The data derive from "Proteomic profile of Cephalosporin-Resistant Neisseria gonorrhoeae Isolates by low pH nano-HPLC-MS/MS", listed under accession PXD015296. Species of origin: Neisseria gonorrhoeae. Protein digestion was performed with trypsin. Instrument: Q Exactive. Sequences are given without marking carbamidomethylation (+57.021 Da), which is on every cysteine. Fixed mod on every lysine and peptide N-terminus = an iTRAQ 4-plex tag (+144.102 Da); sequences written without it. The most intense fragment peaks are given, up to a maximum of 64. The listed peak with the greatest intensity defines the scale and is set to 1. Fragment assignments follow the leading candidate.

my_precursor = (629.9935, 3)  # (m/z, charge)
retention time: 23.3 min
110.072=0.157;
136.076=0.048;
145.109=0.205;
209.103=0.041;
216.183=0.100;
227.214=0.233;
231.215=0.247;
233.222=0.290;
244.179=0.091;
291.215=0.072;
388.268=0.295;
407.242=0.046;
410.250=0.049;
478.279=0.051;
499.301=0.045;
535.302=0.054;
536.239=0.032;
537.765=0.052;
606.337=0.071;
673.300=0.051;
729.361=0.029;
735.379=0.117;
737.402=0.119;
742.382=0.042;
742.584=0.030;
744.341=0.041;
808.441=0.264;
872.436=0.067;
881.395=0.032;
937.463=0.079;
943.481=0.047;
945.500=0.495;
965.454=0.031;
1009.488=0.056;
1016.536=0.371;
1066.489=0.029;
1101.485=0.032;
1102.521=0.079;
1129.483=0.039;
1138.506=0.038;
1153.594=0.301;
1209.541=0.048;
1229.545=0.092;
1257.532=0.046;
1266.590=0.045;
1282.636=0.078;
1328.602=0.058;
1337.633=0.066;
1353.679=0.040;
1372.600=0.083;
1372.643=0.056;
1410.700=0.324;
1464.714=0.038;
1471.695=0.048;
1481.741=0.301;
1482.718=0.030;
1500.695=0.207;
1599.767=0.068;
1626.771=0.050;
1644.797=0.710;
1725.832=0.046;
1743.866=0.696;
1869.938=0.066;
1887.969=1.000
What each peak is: no assignments
Suggested sequence: unidentified
Neutral mass: 1886.959 Da